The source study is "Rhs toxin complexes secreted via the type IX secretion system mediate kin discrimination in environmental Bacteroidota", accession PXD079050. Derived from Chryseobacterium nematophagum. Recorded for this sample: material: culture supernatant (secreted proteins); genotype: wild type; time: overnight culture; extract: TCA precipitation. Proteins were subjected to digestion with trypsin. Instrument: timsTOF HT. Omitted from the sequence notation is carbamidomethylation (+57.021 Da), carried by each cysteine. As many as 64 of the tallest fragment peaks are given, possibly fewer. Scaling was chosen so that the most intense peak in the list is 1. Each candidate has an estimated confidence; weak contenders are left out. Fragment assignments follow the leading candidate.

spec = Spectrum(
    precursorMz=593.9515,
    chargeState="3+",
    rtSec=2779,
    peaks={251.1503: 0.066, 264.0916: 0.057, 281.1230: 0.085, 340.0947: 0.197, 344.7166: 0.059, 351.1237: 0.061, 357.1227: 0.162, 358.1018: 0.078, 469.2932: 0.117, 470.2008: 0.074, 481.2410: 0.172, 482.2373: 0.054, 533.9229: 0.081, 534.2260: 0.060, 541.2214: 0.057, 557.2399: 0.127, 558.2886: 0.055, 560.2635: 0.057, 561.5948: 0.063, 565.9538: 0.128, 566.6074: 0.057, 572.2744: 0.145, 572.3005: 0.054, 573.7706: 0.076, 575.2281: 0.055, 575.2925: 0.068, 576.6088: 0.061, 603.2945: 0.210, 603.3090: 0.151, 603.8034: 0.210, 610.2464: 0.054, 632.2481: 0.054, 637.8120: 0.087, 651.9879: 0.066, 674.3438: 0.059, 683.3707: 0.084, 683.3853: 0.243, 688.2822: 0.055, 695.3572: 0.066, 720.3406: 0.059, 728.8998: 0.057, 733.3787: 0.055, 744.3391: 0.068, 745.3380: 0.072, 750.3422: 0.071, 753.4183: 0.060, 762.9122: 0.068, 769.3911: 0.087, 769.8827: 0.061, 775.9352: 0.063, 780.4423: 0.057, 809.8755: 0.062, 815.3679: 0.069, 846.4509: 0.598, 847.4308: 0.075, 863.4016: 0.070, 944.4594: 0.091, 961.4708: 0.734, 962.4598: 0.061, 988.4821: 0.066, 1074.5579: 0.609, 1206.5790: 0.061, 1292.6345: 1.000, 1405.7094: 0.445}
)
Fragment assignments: 251.1503: int HI; 357.1227: b3-H2O; 358.1018: b3-NH3; 470.2008: b4-H2O; 481.2410: y8(2+); 557.2399: b5-H2O; 603.3090: y10(2+); 637.8120: y11-H2O(2+); 683.3853: y6; 688.2822: b6-H2O; 846.4509: y7; 944.4594: y8-NH3; 961.4708: y8; 1074.5579: y9; 1292.6345: y11; 1405.7094: y12
Peptide call: ENMLSMLDYSQHIAK
Estimated confidence: 0.99
Other possibilities: -
PTMs: none; Chemical formula: C76H122N20O25S2; Theoretical neutral mass: 1778.8331 Da; Mass error: -0.3 ppm; Intensity explained: 56%; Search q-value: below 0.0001; Precursor neutral mass: 1778.833 Da